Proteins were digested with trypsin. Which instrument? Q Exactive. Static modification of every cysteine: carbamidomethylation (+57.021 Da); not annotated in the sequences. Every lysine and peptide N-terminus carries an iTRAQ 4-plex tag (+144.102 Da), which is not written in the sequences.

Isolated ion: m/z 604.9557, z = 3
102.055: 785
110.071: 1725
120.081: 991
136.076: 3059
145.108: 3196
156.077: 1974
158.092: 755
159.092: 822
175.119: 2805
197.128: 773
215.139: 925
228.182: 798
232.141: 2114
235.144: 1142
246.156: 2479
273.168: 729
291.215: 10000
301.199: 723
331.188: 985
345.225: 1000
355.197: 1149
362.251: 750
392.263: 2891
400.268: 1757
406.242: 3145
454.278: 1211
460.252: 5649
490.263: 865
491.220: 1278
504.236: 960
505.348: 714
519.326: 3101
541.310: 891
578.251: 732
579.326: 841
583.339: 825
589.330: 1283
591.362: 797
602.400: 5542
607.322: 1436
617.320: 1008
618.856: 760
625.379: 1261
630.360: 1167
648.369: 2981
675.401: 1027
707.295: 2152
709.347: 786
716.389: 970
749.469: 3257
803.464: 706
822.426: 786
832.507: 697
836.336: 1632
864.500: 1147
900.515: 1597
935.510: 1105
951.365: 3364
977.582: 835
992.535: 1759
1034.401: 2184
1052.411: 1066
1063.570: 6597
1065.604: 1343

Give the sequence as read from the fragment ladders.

Charge 3+ and m/z 604.9557 put the neutral mass of the precursor at 1811.845 Da.

y ladder, starting at 19.018 for water plus a proton, read from the C-terminus:
y1 291.215: +272.197 = K(+144.10)
y2 406.242: +115.027 = D
y3 519.326: +113.084 = L/I
y4 648.369: +129.043 = E
Subtract the last y ion from the whole peptide (MH+): 1164.48 = a gap, not read here

b series, reading in from the N-terminus, initial value a proton (1.007):
b1 331.188: +330.181 = W with the terminal +144.10
b2 491.220: +160.032 = C(+57.02)
b3 578.251: +87.031 = S
b4 707.295: +129.044 = E
b5 836.336: +129.041 = E
b6 951.365: +115.029 = D
b7 1052.411: +101.046 = T

The complement of y 648.369 lies 113.08 from b 1052.411: L/I

The sequence assigned to this spectrum is WCSEEDTLELDK, and its computed mass is 1811.849 Da. The masses do not tell L from I, so that choice is not read from the ladders.

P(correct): 99%
Peak identities: 291.215 is y(1); 406.242 is y(2); 519.326 is y(3); 648.369 is y(4); 331.188 is b(1); 491.220 is b(2); 578.251 is b(3); 707.295 is b(4); 836.336 is b(5); 951.365 is b(6); 1052.411 is b(7); 630.360 is y(4)-18; 1034.401 is b(7)-18; 102.055 is imm(E); 159.092 is imm(W); 145.108 is tag ion